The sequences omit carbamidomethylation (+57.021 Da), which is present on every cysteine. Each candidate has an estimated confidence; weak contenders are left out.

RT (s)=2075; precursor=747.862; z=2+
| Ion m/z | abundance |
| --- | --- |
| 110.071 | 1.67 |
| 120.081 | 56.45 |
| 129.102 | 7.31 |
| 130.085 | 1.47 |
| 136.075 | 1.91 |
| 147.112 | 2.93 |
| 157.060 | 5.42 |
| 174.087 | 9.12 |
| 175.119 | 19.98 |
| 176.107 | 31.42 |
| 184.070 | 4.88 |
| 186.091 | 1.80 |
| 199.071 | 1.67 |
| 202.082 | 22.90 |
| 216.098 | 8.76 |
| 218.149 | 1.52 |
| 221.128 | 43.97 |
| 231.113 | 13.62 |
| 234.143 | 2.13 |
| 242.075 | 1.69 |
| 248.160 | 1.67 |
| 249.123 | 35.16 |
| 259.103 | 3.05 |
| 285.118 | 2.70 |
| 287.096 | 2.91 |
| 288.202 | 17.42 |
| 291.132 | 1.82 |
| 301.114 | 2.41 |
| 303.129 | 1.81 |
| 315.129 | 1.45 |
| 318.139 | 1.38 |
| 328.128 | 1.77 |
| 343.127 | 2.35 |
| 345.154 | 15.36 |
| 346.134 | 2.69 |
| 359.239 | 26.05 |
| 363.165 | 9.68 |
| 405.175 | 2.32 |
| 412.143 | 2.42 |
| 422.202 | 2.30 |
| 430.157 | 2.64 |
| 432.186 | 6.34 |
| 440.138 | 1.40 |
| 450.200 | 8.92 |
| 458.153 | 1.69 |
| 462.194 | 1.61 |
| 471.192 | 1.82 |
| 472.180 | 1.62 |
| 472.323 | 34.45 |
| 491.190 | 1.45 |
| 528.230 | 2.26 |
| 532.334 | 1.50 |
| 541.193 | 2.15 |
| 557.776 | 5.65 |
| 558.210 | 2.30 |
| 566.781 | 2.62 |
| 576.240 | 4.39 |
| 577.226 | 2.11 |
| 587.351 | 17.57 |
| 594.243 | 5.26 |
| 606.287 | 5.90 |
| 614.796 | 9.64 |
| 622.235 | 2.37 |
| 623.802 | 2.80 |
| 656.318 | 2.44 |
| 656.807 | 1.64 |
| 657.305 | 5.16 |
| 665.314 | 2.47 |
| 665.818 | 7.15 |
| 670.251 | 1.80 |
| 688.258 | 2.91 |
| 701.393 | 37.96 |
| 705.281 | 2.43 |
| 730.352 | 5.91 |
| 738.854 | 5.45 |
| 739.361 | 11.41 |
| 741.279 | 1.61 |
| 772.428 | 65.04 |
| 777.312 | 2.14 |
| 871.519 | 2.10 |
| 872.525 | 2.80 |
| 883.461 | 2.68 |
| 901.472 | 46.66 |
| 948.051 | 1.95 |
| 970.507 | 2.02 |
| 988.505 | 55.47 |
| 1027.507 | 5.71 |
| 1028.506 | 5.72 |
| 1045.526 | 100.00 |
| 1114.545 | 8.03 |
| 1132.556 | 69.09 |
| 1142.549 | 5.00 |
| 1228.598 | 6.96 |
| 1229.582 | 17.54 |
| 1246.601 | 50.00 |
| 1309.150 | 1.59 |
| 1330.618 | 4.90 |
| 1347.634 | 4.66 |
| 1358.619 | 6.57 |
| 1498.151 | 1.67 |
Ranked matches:
- FTNSGSEANDLALR [0.99]
Modifications: none | Source protein: Ethanolamine-phosphate phospho-lyase (ETNPPL, Q8TBG4) | Location: 108-121 | Protein's organism: Homo sapiens | Observed mass: 1493.709 Da
Annotated peaks: 120.081 [immonium F] | 174.087 [int(NS-CO)] | 175.119 [y1] | 184.070 [int(NS-H2O)] | 202.082 [int(NS)] | 216.098 [int(TN)] | 221.128 [a2] | 231.113 [b2-H2O] | 249.123 [b2] | 259.103 [int(NSG)] | 285.118 [int(TNS-H2O)] | 288.202 [y2] | 301.114 [int(AND)] | 303.129 [int(TNS)] | 315.129 [int(EAN)] | 345.154 [b3-H2O] | 346.134 [int(NSGS)] | 359.239 [y3] | 363.165 [b3] | 422.202 [a4] | 430.157 [int(EAND)] | 432.186 [b4-H2O] | 450.200 [b4] | 472.323 [y4] | 557.776 [y11-H2O²⁺] | 566.781 [y11²⁺] | 576.240 [b6-H2O] | 577.226 [b6-NH3] | 587.351 [y5] | 614.796 [y12-H2O²⁺] | 623.802 [y12²⁺] | 665.818 [y13-NH3²⁺] | 701.393 [y6] | 705.281 [b7-H2O] | 738.854 [precursor-H2O²⁺] | 772.428 [y7] | 883.461 [y8-H2O] | 901.472 [y8] | 988.505 [y9] | 1027.507 [y10-H2O] | 1028.506 [y10-NH3] | 1045.526 [y10] | 1114.545 [y11-H2O] | 1132.556 [y11] | 1228.598 [y12-H2O] | 1229.582 [y12-NH3] | 1246.601 [y12] | 1330.618 [y13-NH3]

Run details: Organism of origin: Homo sapiens. Fragment ions were generated by HCD.